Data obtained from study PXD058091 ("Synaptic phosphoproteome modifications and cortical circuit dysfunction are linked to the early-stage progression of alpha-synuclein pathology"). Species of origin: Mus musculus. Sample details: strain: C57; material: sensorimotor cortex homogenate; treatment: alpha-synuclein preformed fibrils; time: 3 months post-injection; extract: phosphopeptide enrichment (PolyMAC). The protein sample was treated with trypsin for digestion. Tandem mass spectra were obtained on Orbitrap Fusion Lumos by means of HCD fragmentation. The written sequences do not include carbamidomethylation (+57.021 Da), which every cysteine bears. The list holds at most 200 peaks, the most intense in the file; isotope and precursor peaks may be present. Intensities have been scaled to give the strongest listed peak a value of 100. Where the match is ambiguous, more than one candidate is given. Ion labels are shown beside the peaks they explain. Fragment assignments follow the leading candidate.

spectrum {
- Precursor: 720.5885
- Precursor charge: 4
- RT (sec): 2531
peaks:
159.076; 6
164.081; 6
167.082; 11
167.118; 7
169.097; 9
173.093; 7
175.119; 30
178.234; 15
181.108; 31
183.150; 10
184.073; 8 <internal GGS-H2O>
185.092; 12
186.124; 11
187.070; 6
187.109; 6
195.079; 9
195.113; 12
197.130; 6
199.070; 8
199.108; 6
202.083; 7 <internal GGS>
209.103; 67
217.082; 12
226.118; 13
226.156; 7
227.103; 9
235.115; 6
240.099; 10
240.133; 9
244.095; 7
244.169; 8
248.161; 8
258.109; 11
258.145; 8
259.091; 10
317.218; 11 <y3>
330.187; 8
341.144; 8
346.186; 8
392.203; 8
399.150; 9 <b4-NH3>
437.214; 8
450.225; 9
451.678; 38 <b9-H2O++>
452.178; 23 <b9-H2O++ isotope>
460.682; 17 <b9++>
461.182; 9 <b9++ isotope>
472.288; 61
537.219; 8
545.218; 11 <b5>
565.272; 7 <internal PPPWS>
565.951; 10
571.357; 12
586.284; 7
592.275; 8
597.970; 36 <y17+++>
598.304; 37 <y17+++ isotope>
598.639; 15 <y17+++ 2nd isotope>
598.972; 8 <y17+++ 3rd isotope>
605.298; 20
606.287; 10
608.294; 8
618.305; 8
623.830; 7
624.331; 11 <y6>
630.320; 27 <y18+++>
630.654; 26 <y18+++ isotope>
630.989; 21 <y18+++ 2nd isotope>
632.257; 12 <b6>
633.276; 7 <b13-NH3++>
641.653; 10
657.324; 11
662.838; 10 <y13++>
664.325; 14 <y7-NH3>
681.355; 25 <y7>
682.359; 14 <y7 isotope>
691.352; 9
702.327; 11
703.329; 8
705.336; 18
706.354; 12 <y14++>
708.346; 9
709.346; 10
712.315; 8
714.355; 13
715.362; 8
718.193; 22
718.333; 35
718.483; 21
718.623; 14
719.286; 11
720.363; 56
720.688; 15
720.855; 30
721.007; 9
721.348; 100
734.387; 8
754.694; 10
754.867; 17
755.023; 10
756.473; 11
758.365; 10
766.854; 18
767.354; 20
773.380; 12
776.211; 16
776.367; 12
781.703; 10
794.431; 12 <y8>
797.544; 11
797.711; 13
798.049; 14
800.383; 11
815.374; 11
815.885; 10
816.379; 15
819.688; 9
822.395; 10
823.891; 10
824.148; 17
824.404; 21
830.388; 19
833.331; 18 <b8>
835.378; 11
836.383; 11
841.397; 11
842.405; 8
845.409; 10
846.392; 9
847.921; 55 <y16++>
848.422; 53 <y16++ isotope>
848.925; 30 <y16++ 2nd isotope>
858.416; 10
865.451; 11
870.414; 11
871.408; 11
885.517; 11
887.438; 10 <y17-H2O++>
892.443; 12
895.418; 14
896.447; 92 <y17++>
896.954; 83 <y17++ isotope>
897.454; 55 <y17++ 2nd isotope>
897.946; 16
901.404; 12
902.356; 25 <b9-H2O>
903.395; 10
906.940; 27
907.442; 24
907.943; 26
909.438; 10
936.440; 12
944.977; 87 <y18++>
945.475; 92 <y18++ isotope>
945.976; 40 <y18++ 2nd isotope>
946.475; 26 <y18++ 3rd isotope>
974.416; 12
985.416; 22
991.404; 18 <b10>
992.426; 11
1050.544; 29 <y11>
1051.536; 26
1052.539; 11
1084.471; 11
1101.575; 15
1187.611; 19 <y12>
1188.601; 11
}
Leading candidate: DGKDESSNSAPPPWSHHGQALGGSYGLK (0.99)
Calculated monoisotopic mass: 2878.3270 Da
Explained intensity: 40%
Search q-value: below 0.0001
From protein: Protein cordon-bleu (Cobl, Q5NBX1)
Protein positions: 750-777
Precursor neutral mass: 2878.325 Da
Order not fixed by the main ion series: D1-E5, S7-N8, P13-W14, G18-A20, G23-Y25, G26-K28